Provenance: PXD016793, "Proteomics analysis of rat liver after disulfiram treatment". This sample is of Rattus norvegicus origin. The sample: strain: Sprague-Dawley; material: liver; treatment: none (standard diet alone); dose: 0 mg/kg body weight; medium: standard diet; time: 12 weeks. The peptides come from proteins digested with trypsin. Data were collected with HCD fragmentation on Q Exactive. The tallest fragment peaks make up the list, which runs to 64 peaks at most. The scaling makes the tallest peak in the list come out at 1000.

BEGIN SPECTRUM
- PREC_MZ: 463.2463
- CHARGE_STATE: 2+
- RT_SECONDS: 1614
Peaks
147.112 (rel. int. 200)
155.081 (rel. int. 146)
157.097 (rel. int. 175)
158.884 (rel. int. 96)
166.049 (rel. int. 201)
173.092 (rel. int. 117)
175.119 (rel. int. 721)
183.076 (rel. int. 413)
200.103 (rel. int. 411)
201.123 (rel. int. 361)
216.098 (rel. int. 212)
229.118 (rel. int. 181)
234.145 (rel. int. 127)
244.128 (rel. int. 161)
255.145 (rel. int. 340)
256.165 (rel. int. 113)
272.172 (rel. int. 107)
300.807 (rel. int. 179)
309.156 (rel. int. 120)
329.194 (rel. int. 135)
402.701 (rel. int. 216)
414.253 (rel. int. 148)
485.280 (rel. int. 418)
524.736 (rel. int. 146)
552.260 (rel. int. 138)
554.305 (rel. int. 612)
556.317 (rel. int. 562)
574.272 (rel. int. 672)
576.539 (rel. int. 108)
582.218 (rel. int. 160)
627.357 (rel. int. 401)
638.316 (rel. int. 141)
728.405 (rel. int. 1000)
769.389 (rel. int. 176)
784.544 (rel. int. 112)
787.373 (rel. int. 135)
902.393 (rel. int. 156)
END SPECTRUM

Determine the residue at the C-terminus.
Arginine (R)

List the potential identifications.
#1 GVSQPQPGR (0.95)

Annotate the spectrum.
175.119 is y1, 329.194 is y3, 554.305 is y5, 769.389 is y7, 157.097 is b2, 244.128 is b3

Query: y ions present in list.
y1, y3, y5 and y7.

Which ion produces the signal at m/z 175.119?
m/z 175.119 is due to y1, that is, the last residue (R), charge 1+.